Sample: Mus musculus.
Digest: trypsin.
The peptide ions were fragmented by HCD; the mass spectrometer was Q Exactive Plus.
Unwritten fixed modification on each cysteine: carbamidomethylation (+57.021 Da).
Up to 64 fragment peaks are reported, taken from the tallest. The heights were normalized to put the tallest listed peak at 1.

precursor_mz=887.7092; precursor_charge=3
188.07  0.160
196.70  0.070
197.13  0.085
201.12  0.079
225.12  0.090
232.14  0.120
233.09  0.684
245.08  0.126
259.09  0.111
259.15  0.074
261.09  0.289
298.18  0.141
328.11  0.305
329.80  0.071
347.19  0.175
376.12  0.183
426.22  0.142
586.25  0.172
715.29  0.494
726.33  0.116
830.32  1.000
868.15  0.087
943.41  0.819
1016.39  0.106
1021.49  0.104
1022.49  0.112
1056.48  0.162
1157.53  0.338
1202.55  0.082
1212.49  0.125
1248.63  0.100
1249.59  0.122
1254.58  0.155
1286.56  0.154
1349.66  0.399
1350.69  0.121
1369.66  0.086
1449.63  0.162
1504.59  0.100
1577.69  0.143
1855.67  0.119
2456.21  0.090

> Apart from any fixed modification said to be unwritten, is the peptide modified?
No, none.

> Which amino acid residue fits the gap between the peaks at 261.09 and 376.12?
The spacing comes out at 115.03. That corresponds to aspartate (D), residue mass 115.03.

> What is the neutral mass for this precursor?
It comes to 2660.106 Da, via (m/z − 1.00728) × 3.

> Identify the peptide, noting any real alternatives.
MEDEEELAHQYETIIDECGHGR (99%)

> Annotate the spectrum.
{"y2": 232.14, "a2": 233.09, "int(ED)": 245.08, "int(EE)": 259.09, "b2": 261.09, "b3": 376.12, "y4": 426.22, "y5": 586.25, "y6": 715.29, "y7": 830.32, "y8": 943.41, "y9": 1056.48, "y10": 1157.53, "b10": 1212.49, "y11": 1286.56, "y12": 1449.63, "b12": 1504.59, "y13": 1577.69}

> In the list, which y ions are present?
y2, y4, y5, y6, y7, y8, y9, y10, y11, y12 and y13.

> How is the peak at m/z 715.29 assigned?
m/z 715.29, ion y6, the last 6 residues (ECGHGR), charge 1+.

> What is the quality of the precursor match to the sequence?
Calculated m/z 887.7112 implies an error of -2.3 ppm.